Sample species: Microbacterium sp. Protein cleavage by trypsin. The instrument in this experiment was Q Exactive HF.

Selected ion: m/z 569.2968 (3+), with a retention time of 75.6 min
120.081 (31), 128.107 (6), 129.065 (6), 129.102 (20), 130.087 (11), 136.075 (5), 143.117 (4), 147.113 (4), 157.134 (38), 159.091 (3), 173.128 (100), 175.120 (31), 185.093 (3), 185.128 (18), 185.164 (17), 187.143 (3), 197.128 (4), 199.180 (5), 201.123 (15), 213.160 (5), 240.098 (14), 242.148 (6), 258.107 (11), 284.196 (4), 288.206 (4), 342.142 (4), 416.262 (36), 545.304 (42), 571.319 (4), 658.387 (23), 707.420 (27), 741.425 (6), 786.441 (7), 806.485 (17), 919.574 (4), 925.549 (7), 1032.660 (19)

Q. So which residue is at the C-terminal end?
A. R = arginine.

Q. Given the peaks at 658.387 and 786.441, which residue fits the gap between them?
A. Observed 128.054, residue mass 128.059, matched to glutamine (Q).

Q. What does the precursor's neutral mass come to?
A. The expression (m/z − 1.00728) × 3 evaluates to 1704.869 Da.

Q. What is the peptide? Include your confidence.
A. AIEQFTTEQLEGALR
Estimated confidence: 0.99

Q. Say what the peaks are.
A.
imm(F) 120.081
internal GA 129.065
a2 157.134
y1 175.120
b2 185.128
internal EQ-H2O 240.098
internal QL 242.148
internal EQ 258.107
y2 288.206
y4 416.262
y5 545.304
y6 658.387
y7 786.441

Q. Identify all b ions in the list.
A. b2.

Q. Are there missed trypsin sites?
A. None present.

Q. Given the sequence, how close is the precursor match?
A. The error is +0.2 ppm relative to the theoretical m/z of 569.2967.

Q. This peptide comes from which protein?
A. Flotillin family protein (DC432_15380, A0A2T7VPZ4, Microbacterium testaceum), residues 132 to 146; number of other genes with the same peptide: 7.